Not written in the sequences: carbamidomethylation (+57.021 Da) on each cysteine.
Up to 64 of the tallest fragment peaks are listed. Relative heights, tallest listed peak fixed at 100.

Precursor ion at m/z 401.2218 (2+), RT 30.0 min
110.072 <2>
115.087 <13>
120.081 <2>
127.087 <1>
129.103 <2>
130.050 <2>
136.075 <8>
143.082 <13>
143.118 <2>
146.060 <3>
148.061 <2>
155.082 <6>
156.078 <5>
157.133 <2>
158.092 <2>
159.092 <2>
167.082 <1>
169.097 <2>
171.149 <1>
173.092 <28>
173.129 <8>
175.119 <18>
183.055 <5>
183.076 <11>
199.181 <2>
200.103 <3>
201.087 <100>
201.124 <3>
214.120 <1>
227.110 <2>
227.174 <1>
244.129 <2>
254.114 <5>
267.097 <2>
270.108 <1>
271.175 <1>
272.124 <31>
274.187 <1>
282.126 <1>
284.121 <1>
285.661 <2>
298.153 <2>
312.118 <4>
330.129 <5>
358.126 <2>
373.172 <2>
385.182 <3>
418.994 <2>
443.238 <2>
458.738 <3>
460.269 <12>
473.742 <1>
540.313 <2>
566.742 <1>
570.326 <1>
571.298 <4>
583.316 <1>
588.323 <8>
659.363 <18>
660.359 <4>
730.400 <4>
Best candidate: AAAQWVR (99%)
Molecular formula: C36H56N12O9 | Share of listed intensity explained: 26% | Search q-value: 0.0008 | From protein: Short-chain dehydrogenase/reductase family 9C member 7 (SDR9C7, Q8NEX9) | Protein positions: 88-94 | Species: Homo sapiens | Observed mass: 800.429 Da
Ions assigned: a2 = 115.087, b2 = 143.082, y1-NH3 = 158.092, immonium W = 159.092, y1 = 175.119, b3 = 214.120, y2 = 274.187, y3-NH3 = 443.238, y3 = 460.269, y4-NH3 = 571.298, y4 = 588.323, y5 = 659.363, y6 = 730.400

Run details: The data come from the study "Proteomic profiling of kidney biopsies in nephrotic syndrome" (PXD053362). The sample is from Homo sapiens. Kidney biopsies from children and adults with idiopathic nephrotic syndrome, classified as minimal change disease or focal segmental glomerulosclerosis across three age groups, were laser-microdissected into glomeruli and tubulointerstitium and analysed by label-free proteomics. The aim was to find proteomic patterns related to histological pattern and age. Conditions of this sample: material: laser-microdissected kidney biopsy tissue (FFPE); clinical group: idiopathic nephrotic syndrome. Proteins were digested with trypsin. MS2 spectra: HCD, acquired on Orbitrap Exploris 480.